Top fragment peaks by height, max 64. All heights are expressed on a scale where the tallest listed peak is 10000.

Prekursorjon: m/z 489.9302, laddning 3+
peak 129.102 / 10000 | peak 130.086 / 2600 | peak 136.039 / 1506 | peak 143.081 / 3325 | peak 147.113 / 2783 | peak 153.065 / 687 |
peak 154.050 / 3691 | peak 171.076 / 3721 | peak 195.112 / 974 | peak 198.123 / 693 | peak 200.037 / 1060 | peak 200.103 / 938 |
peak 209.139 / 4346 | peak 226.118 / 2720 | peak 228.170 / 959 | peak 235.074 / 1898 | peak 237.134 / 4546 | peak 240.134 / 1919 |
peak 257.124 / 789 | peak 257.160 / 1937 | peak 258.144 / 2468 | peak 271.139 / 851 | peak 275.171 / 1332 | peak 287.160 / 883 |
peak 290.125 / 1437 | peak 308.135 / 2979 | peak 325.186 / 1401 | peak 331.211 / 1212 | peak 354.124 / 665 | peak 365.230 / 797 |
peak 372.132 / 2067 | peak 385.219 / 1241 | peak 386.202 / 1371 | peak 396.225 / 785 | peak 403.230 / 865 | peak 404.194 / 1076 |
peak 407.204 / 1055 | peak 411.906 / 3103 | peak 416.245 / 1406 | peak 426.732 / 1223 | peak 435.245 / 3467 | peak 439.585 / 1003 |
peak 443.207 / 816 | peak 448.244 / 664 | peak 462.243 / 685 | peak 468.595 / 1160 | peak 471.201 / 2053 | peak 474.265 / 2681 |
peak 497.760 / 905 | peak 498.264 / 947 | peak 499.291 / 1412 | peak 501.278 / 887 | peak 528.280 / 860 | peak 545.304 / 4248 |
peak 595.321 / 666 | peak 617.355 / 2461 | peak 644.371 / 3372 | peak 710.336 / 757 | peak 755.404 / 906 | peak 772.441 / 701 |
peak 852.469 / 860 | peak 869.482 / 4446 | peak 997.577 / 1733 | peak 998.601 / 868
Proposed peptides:
1. SM[Oxidation]HVKPQVAAQQK, probability 99%
Chemical formula: C62H106N20O19S | Calculated monoisotopic mass: 1466.7664 Da | Precursor mass error: +1.6 ppm | Share of listed intensity explained: 83% | Bond coverage: 10 of 12 | Organism: Homo sapiens | Order not fixed by the main ion series: S1-M2, P6-Q7
What each peak is: 129.10 -> y1-H2O+; 130.09 -> y1-NH3+; 143.08 -> internal-AA; 147.11 -> y1+; 171.08 -> b2-CH4SO+; 198.12 -> internal-PQ-CO; 200.10 -> internal-AQ; 209.14 -> internal-HV-CO; 226.12 -> internal-PQ; 228.17 -> internal-VK; 235.07 -> b2+; 237.13 -> internal-HV; 257.12 -> internal-QQ; 257.16 -> y2-H2O+; 258.14 -> y2-NH3+; 271.14 -> internal-AAQ; 275.17 -> y2+; 308.14 -> b3-CH4SO+; 325.19 -> internal-PQV; 354.12 -> b3-H2O+; 365.23 -> internal-HVK; 372.13 -> b3+; 385.22 -> y3-H2O+; 386.20 -> y3-NH3+; 396.23 -> internal-PQVA; 403.23 -> y3+; 404.19 -> b7-NH3++; 407.20 -> b4-CH4SO+; 411.91 -> y11+++; 426.73 -> y8-NH3++; 435.25 -> y8++; 443.21 -> a4+; 462.24 -> b8++; 468.60 -> precursor-CH4SO+++; 471.20 -> b4+; 474.27 -> y4+; 497.76 -> b9++; 498.26 -> b9++ iso1; 499.29 -> y9++; 528.28 -> y5-NH3+; 545.30 -> y5+; 595.32 -> internal-PQVAAQ; 617.36 -> y11++; 644.37 -> y6+; 755.40 -> y7-NH3+; 869.48 -> y8+; 997.58 -> y9+

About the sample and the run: organism=Homo sapiens. Experimental condition: clinical group: histologically normal; time: fetal; material: gut; extract: basic reversed-phase peptide fractionation; method: basic reversed-phase fractionation, LTQ Orbitrap Elite; fraction: 17. MS2 fragmentation method: HCD.